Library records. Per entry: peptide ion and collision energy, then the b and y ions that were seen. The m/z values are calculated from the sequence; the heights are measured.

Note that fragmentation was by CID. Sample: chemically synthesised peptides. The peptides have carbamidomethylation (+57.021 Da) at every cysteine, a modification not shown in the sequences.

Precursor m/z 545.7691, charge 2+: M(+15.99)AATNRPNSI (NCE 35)
219.080,605 [b2+]
219.134,605 [y2+]
290.117,281 [b3+]
331.158,6 [b6++]
350.690,12 [y6++]
391.165,151 [b4+]
430.230,793 [y4+]
436.706,187 [b8++]
436.733,187 [y8++]
480.222,611 [b9++]
505.208,326 [b5+]
586.331,165 [y5+]
661.309,693 [b6+]
700.374,404 [y6+]
801.421,999 [y7+]
872.404,566 [b8+]
872.458,566 [y8+]
943.496,99 [y9+]

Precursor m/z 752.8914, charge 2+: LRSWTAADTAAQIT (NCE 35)
233.150,20 [y2+]
270.192,20 [b2+]
357.224,10 [b3+]
361.208,27 [y3+]
432.245,22 [y4+]
451.230,1 [b8++]
501.754,8 [b9++]
503.282,14 [y5+]
537.272,37 [b10++]
543.304,38 [b4+]
572.791,61 [b11++]
604.330,37 [y6+]
636.820,375 [b12++]
644.352,62 [b5+]
693.362,999 [b13++]
696.349,3 [y13++]
715.389,70 [b6+]
719.357,33 [y7+]
786.426,136 [b7+]
790.394,22 [y8+]
861.431,21 [y9+]
901.453,113 [b8+]
962.479,21 [y10+]
1002.500,74 [b9+]
1073.537,159 [b10+]
1144.575,147 [b11+]
1148.558,3 [y11+]
1235.590,19 [y12+]
1272.633,175 [b12+]
1385.717,2 [b13+]
1391.691,1 [y13+]

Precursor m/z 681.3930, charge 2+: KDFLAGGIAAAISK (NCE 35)
234.145,137 [y2+]
244.129,144 [b2+]
337.216,3 [y7++]
345.184,5 [b7++]
347.229,75 [y3+]
391.198,82 [b3+]
394.237,1 [y9++]
418.266,95 [y4+]
437.245,15 [b9++]
472.764,16 [b10++]
486.298,68 [y11++]
489.303,97 [y5+]
504.282,152 [b4+]
508.282,15 [b11++]
560.340,195 [y6+]
564.824,11 [b12++]
575.319,294 [b5+]
608.340,31 [b13++]
617.346,9 [y13++]
632.340,76 [b6+]
673.424,91 [y7+]
689.362,20 [b7+]
730.446,198 [y8+]
787.467,999 [y9+]
802.446,147 [b8+]
858.504,984 [y10+]
873.483,90 [b9+]
944.520,122 [b10+]
971.588,268 [y11+]
1015.557,280 [b11+]
1118.657,305 [y12+]
1128.641,369 [b12+]
1215.673,97 [b13+]
1233.684,432 [y13+]

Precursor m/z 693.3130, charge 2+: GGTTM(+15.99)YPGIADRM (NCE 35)
216.098,2 [b3+]
306.159,51 [y2+]
317.146,7 [b4+]
380.195,4 [y7++]
421.186,96 [y3+]
461.726,5 [y8++]
464.181,52 [b5+]
492.223,342 [y4+]
535.244,19 [y9++]
585.768,92 [y10++]
605.308,49 [y5+]
618.788,114 [b12++]
627.244,280 [b6+]
636.292,43 [y11++]
662.329,125 [y6+]
664.802,94 [y12++]
724.297,15 [b7+]
759.382,999 [y7+]
781.319,16 [b8+]
894.403,197 [b9+]
922.445,432 [y8+]
965.440,67 [b10+]
1069.480,120 [y9+]
1080.467,30 [b11+]
1170.528,15 [y10+]
1236.568,3 [b12+]
1271.576,1 [y11+]
1328.597,1 [y12+]

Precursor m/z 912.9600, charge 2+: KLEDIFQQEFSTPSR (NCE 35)
262.151,2 [y2+]
359.204,325 [y3+]
371.229,82 [b3+]
412.201,1 [y7++]
460.251,162 [y4+]
476.230,1 [y8++]
486.256,200 [b4+]
547.283,270 [y5+]
566.288,1 [b9++]
599.340,192 [b5+]
613.794,11 [y10++]
670.336,13 [y11++]
683.338,14 [b11++]
694.352,505 [y6+]
733.862,7 [b12++]
746.408,157 [b6+]
782.388,4 [b13++]
792.370,8 [y13++]
823.394,326 [y7+]
825.904,9 [b14++]
848.912,38 [y14++]
874.467,177 [b7+]
951.453,475 [y8+]
1002.525,122 [b8+]
1079.512,478 [y9+]
1131.568,233 [b9+]
1226.580,999 [y10+]
1278.636,178 [b10+]
1339.664,459 [y11+]
1365.668,107 [b11+]
1454.691,263 [y12+]
1466.716,229 [b12+]
1563.769,2 [b13+]
1583.734,208 [y13+]
1650.801,17 [b14+]
1696.818,94 [y14+]

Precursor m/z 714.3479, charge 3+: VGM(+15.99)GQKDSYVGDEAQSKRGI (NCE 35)
280.679,10 [y5++]
304.133,38 [b3+]
309.157,10 [b6++]
345.224,190 [y3+]
361.154,31 [b4+]
380.227,311 [y7++]
410.187,4 [b8++]
444.749,999 [y8++]
473.319,178 [y4+]
489.213,99 [b5+]
491.719,30 [b9++]
502.262,114 [y9++]
530.773,356 [y10++]
541.253,104 [b10++]
560.352,570 [y5+]
569.763,63 [b11++]
580.307,234 [y11++]
617.308,110 [b6+]
627.277,122 [b12++]
688.410,679 [y6+]
691.798,115 [b13++]
705.355,777 [y13++]
727.317,32 [b14++]
732.334,78 [b7+]
759.447,471 [y7+]
762.868,288 [y14++]
791.346,35 [b15++]
819.367,56 [b8+]
826.916,422 [y15++]
834.862,31 [b16++]
888.490,205 [y8+]
890.945,100 [y16++]
898.910,29 [b17++]
919.456,587 [y17++]
982.430,338 [b9+]
992.973,51 [y18++]
1003.517,157 [y9+]
1021.484,110 [y19++]
1060.538,570 [y10+]
1081.498,223 [b10+]
1138.520,37 [b11+]
1159.607,68 [y11+]
1253.547,276 [b12+]
1322.670,4 [y12+]
1382.589,62 [b13+]
1409.702,25 [y13+]
1453.626,25 [b14+]
1524.729,3 [y14+]
1581.685,4 [b15+]

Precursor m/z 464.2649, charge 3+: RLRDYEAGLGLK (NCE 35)
147.113,88 [y1+]
159.113,1 [y3++]
213.650,52 [b3++]
215.655,1 [y4++]
244.166,1 [y5++]
260.197,27 [y2+]
270.192,22 [b2+]
271.164,532 [b4++]
279.684,5 [y6++]
317.218,40 [y3+]
344.205,7 [y7++]
352.696,12 [b5++]
417.217,94 [b6++]
426.294,15 [b3+]
430.302,26 [y4+]
452.735,121 [b7++]
481.246,126 [b8++]
483.251,3 [y9++]
487.324,43 [y5+]
537.788,115 [b9++]
541.320,89 [b4+]
558.361,223 [y6+]
561.301,3 [y10++]
566.299,999 [b10++]
617.843,28 [y11++]
622.841,860 [b11++]
687.404,71 [y7+]
704.384,14 [b5+]
833.426,4 [b6+]
850.467,135 [y8+]
904.464,1 [b7+]
961.485,2 [b8+]
965.494,3 [y9+]
1074.569,2 [b9+]
1131.591,12 [b10+]

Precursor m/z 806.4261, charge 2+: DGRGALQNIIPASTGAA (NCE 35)
319.161,3 [y4+]
329.157,7 [b3+]
386.178,9 [b4+]
406.193,3 [y5+]
457.215,19 [b5+]
463.246,2 [b9++]
477.230,8 [y6+]
519.788,8 [b10++]
568.315,11 [b11++]
570.299,23 [b6+]
574.283,717 [y7+]
647.349,23 [b13++]
687.367,190 [y8+]
698.358,49 [b7+]
720.402,14 [y15++]
726.384,132 [b15++]
748.913,36 [y16++]
761.902,349 [b16++]
812.401,8 [b8+]
914.494,28 [y10+]
925.485,160 [b9+]
1038.569,999 [b10+]
1042.553,20 [y11+]
1135.622,13 [b11+]
1155.637,18 [y12+]
1206.659,3 [b12+]
1226.674,5 [y13+]
1283.695,8 [y14+]
1293.691,7 [b13+]
1394.739,12 [b14+]
1439.797,1 [y15+]
1451.760,3 [b15+]
1496.818,1 [y16+]

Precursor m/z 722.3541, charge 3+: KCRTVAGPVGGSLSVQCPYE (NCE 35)
223.121,2 [b3++]
273.644,1 [b4++]
289.133,2 [b2+]
311.124,33 [y2+]
323.179,9 [b5++]
358.697,17 [b6++]
387.208,9 [b7++]
408.177,229 [y3+]
445.234,4 [b3+]
485.269,72 [b9++]
513.779,11 [b10++]
542.290,13 [b11++]
546.282,7 [b4+]
568.207,143 [y4+]
585.806,34 [b12++]
642.348,81 [b13++]
645.350,4 [b5+]
685.864,75 [b14++]
696.266,72 [y5+]
716.387,4 [b6+]
735.398,108 [b15++]
773.409,3 [b7+]
795.334,14 [y6+]
799.428,431 [b16++]
870.461,50 [b8+]
879.443,999 [b17++]
882.366,48 [y7+]
927.969,18 [b18++]
969.530,11 [b9+]
995.450,7 [y8+]
1009.501,289 [b19++]
1018.980,14 [y19++]
1026.551,2 [b10+]
1082.482,16 [y9+]
1083.573,7 [b11+]
1139.504,4 [y10+]
1170.605,3 [b12+]
1196.525,24 [y11+]
1283.689,1 [b13+]
1392.646,1 [y13+]
1449.668,3 [y14+]
1520.705,2 [y15+]
1619.773,1 [y16+]

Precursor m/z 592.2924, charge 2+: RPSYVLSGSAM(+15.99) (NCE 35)
166.053,16 [y1+]
237.090,238 [y2+]
254.161,89 [b2+]
324.122,93 [y3+]
341.193,17 [b3+]
381.144,164 [y4+]
402.224,10 [b7++]
430.735,12 [b8++]
468.176,665 [y5+]
474.251,51 [b9++]
504.257,171 [b4+]
509.769,105 [b10++]
581.260,362 [y6+]
603.325,453 [b5+]
680.328,113 [y7+]
716.409,999 [b6+]
803.441,537 [b7+]
843.392,21 [y8+]
860.462,196 [b8+]
930.424,63 [y9+]
947.495,409 [b9+]
1018.532,949 [b10+]

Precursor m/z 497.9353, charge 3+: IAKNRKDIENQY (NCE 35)
157.115,16 [b3++]
182.081,179 [y1+]
185.128,28 [b2+]
292.187,38 [b5++]
310.140,18 [y2+]
313.223,4 [b3+]
356.235,10 [b6++]
413.748,86 [b7++]
424.183,17 [y3+]
455.219,21 [y7++]
470.290,58 [b8++]
533.270,3 [y8++]
534.812,272 [b9++]
553.225,4 [y4+]
583.367,182 [b5+]
590.291,50 [y9++]
591.833,566 [b10++]
654.339,119 [y10++]
655.862,999 [b11++]
666.309,14 [y5+]
689.857,53 [y11++]
711.462,3 [b6+]
781.336,1 [y6+]
826.489,2 [b7+]
939.573,1 [b8+]
1068.616,1 [b9+]
1179.575,1 [y9+]
1182.659,1 [b10+]